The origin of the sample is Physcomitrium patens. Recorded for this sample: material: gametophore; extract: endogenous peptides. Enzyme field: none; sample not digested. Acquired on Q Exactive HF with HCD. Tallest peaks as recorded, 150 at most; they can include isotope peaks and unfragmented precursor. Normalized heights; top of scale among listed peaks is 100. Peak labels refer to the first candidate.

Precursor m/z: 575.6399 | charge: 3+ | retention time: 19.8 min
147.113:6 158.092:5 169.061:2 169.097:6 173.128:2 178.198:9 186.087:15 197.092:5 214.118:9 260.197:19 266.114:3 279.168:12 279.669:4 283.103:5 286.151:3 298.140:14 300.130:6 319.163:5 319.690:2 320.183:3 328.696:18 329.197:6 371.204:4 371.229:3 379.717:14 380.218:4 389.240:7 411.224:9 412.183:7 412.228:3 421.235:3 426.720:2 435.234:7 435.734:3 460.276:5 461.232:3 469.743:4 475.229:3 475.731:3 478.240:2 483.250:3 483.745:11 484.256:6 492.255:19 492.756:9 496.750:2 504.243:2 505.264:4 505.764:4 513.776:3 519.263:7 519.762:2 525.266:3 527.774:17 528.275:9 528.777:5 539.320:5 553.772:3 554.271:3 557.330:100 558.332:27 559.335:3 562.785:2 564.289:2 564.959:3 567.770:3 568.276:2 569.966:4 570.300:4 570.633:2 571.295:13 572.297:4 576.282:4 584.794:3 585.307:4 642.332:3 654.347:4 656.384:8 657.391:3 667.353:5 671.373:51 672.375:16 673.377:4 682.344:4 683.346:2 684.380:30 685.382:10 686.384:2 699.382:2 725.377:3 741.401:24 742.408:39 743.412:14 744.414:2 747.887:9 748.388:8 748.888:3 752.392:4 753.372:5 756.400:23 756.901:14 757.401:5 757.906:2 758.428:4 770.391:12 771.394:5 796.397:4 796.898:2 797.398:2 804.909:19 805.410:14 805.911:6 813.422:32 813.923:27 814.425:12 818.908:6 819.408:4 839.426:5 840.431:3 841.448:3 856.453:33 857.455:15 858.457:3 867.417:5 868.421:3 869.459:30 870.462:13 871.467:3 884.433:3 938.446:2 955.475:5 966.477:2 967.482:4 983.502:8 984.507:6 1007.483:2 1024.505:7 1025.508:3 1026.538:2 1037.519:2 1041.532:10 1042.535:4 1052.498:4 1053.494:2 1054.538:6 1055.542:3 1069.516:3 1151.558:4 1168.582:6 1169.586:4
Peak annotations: 147.113 is y1; 260.197 is y2; 389.240 is y3; 460.276 is y4; 557.330 is y5; 279.168 is y5^2; 671.373 is y6; 742.408 is y7; 856.453 is y8; 1041.532 is y10; 699.382 is y13^2; 756.400 is y14^2; 813.422 is y15^2; 214.118 is b2; 571.295 is b5; 286.151 is b5^2; 684.380 is b6; 741.401 is b7; 371.204 is b7^2; 869.459 is b8; 435.234 is b8^2; 983.502 is b9; 492.255 is b9^2; 1054.538 is b10; 527.774 is b10^2; 1168.582 is b11; 584.794 is b11^2; 371.229 is y3-18; 539.320 is y5-18; 654.347 is y6-17; 725.377 is y7-17; 839.426 is y8-17; 967.482 is y9-17; 1024.505 is y10-17; 747.887 is y14-17^2; 804.909 is y15-17^2; 197.092 is b2-17; 554.271 is b5-17; 667.353 is b6-17; 426.720 is b8-17^2; 966.477 is b9-17; 483.250 is b9-18^2; 483.745 is b9-17^2; 1037.519 is b10-17; 519.263 is b10-17^2; 1151.558 is b11-17; 656.384 is a6; 1026.538 is a10; 569.966 is prec-17^3; 158.092 is internal-GQ-28; 169.097 is internal-PA; 186.087 is internal-GQ; 298.140 is internal-PAE; 300.130 is internal-GQN; 411.224 is internal-PAEL; 412.183 is internal-NPAE; 279.669 is y5^2 13C; 412.228 is internal-PAEL 13C; 435.734 is b8^2 13C; 492.756 is b9^2 13C; 519.762 is b10-17^2 13C; 528.275 is b10^2 13C; 528.777 is b10^2 13C2; 558.332 is y5 13C; 559.335 is y5 13C2; 570.300 is prec-17^3 13C; 570.633 is prec-17^3 13C2; 572.297 is b5 13C; 657.391 is a6 13C; 672.375 is y6 13C; 673.377 is y6 13C2; 685.382 is b6 13C; 686.384 is b6 13C2; 743.412 is y7 13C; 744.414 is y7 13C2; 748.388 is y14-17^2 13C; 748.888 is y14-17^2 13C2; 756.901 is y14^2 13C; 757.401 is y14^2 13C2; 757.906 is y14^2 13C3; 805.410 is y15-17^2 13C; 805.911 is y15-17^2 13C2; 813.923 is y15^2 13C; 814.425 is y15^2 13C2; 840.431 is y8-17 13C; 857.455 is y8 13C; 858.457 is y8 13C2; 870.462 is b8 13C; 871.467 is b8 13C2; 984.507 is b9 13C; 1025.508 is y10-17 13C; 1042.535 is y10 13C; 1055.542 is b10 13C; 1169.586 is b11 13C
Call: VNNRSIGQNANPAELK, 0.99
Modifications: none; Elemental formula: C71H121N25O25; Theoretical neutral mass: 1723.8965 Da; Precursor mass error: +0.8 ppm; Explained intensity: 81%; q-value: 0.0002; From protein: Photosystem I reaction center subunit II, chloroplastic (LOC112293225, A9REG3); Position in protein: 186-201; Species: Physcomitrium patens; Precursor neutral mass: 1723.898 Da